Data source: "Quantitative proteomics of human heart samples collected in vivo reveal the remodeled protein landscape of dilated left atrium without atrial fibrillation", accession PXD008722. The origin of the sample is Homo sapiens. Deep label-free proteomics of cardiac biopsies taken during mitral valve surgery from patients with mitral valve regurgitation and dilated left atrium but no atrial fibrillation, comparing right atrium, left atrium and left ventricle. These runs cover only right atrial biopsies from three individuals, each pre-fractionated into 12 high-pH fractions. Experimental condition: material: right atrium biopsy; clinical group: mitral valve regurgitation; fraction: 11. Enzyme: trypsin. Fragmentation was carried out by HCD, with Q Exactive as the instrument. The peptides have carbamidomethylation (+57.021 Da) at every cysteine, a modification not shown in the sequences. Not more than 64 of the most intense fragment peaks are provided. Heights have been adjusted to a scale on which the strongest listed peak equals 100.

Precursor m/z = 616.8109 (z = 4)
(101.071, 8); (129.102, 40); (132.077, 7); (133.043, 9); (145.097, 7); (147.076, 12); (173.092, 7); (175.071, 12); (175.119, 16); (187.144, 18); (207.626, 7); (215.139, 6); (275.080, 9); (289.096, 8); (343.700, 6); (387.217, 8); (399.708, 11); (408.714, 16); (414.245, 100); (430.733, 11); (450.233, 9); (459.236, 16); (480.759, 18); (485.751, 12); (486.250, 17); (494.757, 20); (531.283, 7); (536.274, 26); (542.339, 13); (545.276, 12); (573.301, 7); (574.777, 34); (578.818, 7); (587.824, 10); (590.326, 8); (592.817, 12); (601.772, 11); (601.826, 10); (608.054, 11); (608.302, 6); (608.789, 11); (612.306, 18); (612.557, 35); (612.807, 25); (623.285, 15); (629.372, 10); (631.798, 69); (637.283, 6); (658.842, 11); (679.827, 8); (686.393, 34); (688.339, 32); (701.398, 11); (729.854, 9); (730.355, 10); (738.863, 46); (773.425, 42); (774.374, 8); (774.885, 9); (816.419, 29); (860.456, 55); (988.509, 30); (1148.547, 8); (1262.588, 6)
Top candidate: SSLREKDTATLNCQSSGSKPAAR
P(correct): 99%
Modified residues: only the fixed ones
Molecular formula: C98H170N34O38S
Calculated mass: 2463.2136 Da
Mass error: +0.4 ppm
Bonds covered: 17 of 22
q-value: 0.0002
Taxon: Homo sapiens
Residues the ladder does not order: L3-E5, P20-A22
Identified fragments: 101.071 Imm-Q, 133.043 Imm-C(cam), 145.097 int(TA-CO), 147.076 a2, 173.092 int(TA), 175.071 b2, 175.119 y1, 187.144 int(TL-CO), 207.626 y4^2+, 215.139 int(TL), 275.080 int(NC), 289.096 int(CQ), 343.700 y7^2+, 387.217 y8^2+, 399.708 b7-H2O^2+, 408.714 b7^2+, 414.245 y4, 430.733 y9^2+, 450.233 b8-H2O^2+, 459.236 b8^2+, 485.751 b9-H2O^2+, 494.757 b9^2+, 536.274 b10-H2O^2+, 542.339 y5, 545.276 b10^2+, 573.301 b5, 574.777 y11^2+, 592.817 b11-H2O^2+, 601.826 b11^2+, 612.306 precursor-H2O^4+, 612.557 precursor-NH3^4+, 612.807 precursor-NH3^4+ iso1, 623.285 y12-NH3^2+, 629.372 y6, 631.798 y12^2+, 658.842 b12^2+, 679.827 y13-NH3^2+, 686.393 y7, 688.339 y13^2+, 701.398 b6, 729.854 b13-H2O^2+, 730.355 b13-H2O^2+ iso1, 738.863 b13^2+, 773.425 y8, 816.419 b7, 860.456 y9, 988.509 b9, 1148.547 y11, 1262.588 y12